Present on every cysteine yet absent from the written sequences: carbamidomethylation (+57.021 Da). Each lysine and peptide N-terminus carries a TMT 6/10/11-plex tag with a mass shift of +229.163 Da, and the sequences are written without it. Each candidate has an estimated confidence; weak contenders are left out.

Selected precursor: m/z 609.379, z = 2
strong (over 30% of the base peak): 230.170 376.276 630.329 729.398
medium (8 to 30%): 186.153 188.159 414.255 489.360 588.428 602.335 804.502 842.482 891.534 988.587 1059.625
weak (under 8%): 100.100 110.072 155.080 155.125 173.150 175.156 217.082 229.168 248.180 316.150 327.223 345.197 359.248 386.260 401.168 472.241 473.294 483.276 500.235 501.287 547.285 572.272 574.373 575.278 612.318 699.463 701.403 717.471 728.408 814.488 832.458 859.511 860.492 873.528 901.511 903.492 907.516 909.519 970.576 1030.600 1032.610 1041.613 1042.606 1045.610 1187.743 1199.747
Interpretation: PSSEVIK
Estimated confidence: probable, 90%
Modified residues: only the fixed ones | Molecular formula: C49[13C]8H98N10[15N]2O16 | Bond coverage: 6 of 6 | Measured neutral mass: 1216.743 Da
Peak assignments:
SE internal: 217.08
cleaved tag: 230.17
SEV internal: 316.15
b1: 327.22
y1-17: 359.25
y1: 376.28
a2: 386.26
b2: 414.26
a3: 473.29
b3-18: 483.28
y2: 489.36
b3: 501.29
y3: 588.43
a4: 602.34
b4-18: 612.32
b4: 630.33
y4-18: 699.46
a5: 701.40
y4: 717.47
b5: 729.40
y5: 804.50
a6: 814.49
b6: 842.48
y6-18: 873.53
y6: 891.53

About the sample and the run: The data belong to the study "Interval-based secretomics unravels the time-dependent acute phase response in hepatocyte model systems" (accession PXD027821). This one is from Homo sapiens. Proteins were proteolysed with trypsin. For these measurements the instrument was Q Exactive.